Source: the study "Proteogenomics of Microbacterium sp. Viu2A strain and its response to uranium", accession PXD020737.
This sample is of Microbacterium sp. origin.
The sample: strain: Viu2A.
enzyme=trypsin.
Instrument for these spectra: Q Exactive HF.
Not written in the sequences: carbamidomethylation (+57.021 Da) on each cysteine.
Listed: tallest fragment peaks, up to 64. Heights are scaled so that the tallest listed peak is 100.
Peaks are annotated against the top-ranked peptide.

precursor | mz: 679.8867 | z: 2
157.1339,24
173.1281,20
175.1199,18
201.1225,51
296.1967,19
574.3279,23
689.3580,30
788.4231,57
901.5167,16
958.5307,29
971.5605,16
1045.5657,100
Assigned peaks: 175.1199 = y1 +R, 574.3279 = y5, 689.3580 = y6 +D, 788.4231 = y7 +V, 901.5167 = y8 +L, 958.5307 = y9 +G, 1045.5657 = y10 +S, 201.1225 = b2 +IS, 296.1967 = b3-18, 173.1281 = a2
First choice: ISLSGLVDSNVVR
Match confidence: very strong
Also possible: -
Modified residues: none
Calculated mass: 1357.7565 Da
Share of listed intensity explained: 90%
Backbone bonds with an ion: 8 of 12
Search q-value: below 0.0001
Measured neutral mass: 1357.759 Da
Residues whose order the peaks leave open: I1-S2, S9-V12